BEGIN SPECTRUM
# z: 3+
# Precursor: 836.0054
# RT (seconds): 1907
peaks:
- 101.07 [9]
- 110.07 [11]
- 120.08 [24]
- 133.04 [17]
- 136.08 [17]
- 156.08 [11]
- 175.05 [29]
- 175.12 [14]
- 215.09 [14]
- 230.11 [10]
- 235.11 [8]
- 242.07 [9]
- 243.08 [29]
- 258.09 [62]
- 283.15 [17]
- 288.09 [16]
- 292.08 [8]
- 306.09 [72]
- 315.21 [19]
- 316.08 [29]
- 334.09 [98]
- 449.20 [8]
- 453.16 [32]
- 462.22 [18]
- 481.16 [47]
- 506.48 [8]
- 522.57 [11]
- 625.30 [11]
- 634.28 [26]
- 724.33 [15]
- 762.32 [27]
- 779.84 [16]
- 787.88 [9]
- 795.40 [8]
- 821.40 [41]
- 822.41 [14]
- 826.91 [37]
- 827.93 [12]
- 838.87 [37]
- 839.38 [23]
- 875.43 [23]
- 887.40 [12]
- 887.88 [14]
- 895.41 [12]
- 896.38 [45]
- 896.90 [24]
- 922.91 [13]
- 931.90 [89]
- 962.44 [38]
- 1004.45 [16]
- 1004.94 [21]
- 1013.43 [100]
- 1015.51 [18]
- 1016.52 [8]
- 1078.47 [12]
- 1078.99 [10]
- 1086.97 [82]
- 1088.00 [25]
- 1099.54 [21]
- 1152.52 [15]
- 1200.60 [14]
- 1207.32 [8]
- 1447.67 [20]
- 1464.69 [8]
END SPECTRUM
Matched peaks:
175.12 → y1
449.20 → y3
634.28 → y5
762.32 → y6
875.43 → y7
962.44 → y8
838.87 → y14(2+)
896.38 → y15(2+)
931.90 → y16(2+)
1013.43 → y17(2+)
1086.97 → y18(2+)
334.09 → b2
481.16 → b3
887.88 → y15-NH3(2+)
922.91 → y16-H2O(2+)
1078.47 → y18-NH3(2+)
316.08 → b2-H2O
175.05 → a1
306.09 → a2
453.16 → a3
230.11 → internal TQ
235.11 → internal YA
101.07 → Q immonium
110.07 → H immonium
120.08 → F immonium
133.04 → C(cam) immonium
136.08 → Y immonium
Best hit: [Acetyl]-C[Carbamidomethyl]MFYADTQSC[Carbamidomethyl]THSLQGQNC[Carbamidomethyl]R (99%)
Modified residues: acetylation on the N-terminus, carbamidomethylation on C1, carbamidomethylation on C10 and carbamidomethylation on C19; Calculated mass: 2504.9930 Da; Matched intensity: 59%; From protein: Thyroglobulin (TG, P01266); Residues: 2154-2173; Species: Homo sapiens; Observed mass: 2504.994 Da; Residues whose order the peaks leave open: C1-M2, T7-H12, G16-Q17, N18-C19

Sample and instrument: The sample material stems from Homo sapiens. Cleavage enzyme: trypsin. Peptide fragmentation: HCD.